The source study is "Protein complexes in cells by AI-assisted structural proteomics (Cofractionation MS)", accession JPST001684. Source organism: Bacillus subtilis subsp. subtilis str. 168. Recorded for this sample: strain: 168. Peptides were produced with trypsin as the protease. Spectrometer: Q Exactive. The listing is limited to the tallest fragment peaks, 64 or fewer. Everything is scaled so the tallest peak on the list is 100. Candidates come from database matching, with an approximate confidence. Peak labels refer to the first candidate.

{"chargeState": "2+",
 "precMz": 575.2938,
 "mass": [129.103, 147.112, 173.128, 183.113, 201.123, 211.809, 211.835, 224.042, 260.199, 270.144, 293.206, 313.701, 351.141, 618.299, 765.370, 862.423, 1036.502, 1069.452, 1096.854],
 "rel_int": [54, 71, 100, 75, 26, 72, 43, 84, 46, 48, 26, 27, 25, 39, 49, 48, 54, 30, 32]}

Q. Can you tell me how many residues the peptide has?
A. Length: 10 residues.

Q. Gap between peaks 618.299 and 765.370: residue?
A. Peak-to-peak difference 147.071; matches phenylalanine (F), residue mass 147.068.

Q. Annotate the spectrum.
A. y1-H2O 129.103, y1 147.112, a2 173.128, b2-H2O 183.113, b2 201.123, y2 260.199, b3-H2O 270.144, y5 618.299, y6 765.370, y7 862.423, y9 1036.502

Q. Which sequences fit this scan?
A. ISSPFNEDLK
Probability: 0.99

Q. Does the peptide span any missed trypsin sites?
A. None.

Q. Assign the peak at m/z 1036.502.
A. The annotation at m/z 1036.502 is y9, which stands for the last 9 residues (SSPFNEDLK), charge 1+.